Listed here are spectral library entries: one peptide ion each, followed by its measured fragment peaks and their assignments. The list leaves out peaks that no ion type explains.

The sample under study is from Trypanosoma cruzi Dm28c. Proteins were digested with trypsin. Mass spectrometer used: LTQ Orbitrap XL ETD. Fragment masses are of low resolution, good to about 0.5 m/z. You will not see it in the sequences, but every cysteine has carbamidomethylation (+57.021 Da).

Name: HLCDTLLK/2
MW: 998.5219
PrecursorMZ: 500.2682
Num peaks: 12
223.07 37 a2
251.10 53 b2
411.22 30 b3
474.35 52 y4
526.17 29 b4
609.30 31 b5-H2O
722.28 28 b6-H2O
740.33 45 b6
749.34 100 y6
750.31 34 y6+i
853.32 41 b7
862.46 50 y7
Conf.: very high

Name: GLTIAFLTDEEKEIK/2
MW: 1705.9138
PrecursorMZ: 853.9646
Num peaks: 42
254.15 5 b3-H2O
260.18 4 y2
272.09 4 b3
367.26 7 b4-H2O
371.24 7 y3-H2O
389.26 5 y3
428.31 4 a5
438.33 10 b5-H2O
517.37 11 y4
585.37 29 b6-H2O
586.40 10 b6-H2O+i
603.41 7 b6
626.55 10 y10(2+)
646.41 8 y5
662.10 18 y11(2+)
698.47 13 b7-H2O
716.43 7 b7
718.60 17 y12(2+)
757.50 6 y6-H2O
769.14 25 y13(2+)
775.46 27 y6
776.45 12 y6+i
799.45 8 b8-H2O
890.49 33 y7
891.49 16 y7+i
973.49 7 y8-H2O
991.53 100 y8
992.51 52 y8+i
1086.60 6 y9-H2O
1104.59 68 y9
1105.57 43 y9+i
1233.62 7 y10-H2O
1251.63 77 y10
1252.62 53 y10+i
1304.70 5 y11-H2O
1322.68 51 y11
1323.65 37 y11+i
1435.70 5 y12
1447.68 22 b13
1448.66 19 b13+i
1560.72 15 b14
1561.73 13 b14+i
Conf.: very high

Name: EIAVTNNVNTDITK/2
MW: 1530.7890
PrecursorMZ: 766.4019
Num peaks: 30
296.00 10 b3-H2O
314.14 8 b3
361.30 7 y3
395.26 10 b4-H2O
413.30 7 b4
476.24 9 y4
496.24 9 b5-H2O
560.28 12 y5-NH3 or y10(2+)
577.43 12 y5
609.71 7 y11(2+)
645.47 16 y12(2+)
691.41 43 y6
692.50 14 y6+i
725.34 12 b7-NH3
726.48 5 b7-NH3+i
790.40 21 y7
823.42 11 b8-H2O
841.40 6 b8
904.43 23 y8
905.48 8 y8+i
1018.45 39 y9
1019.48 15 y9+i
1102.56 11 y10-NH3
1103.49 5 y10-NH3+i
1119.53 100 y10
1120.50 40 y10+i
1218.59 15 y11
1219.64 11 y11+i
1289.72 12 y12
1290.67 5 y12+i
Conf.: very high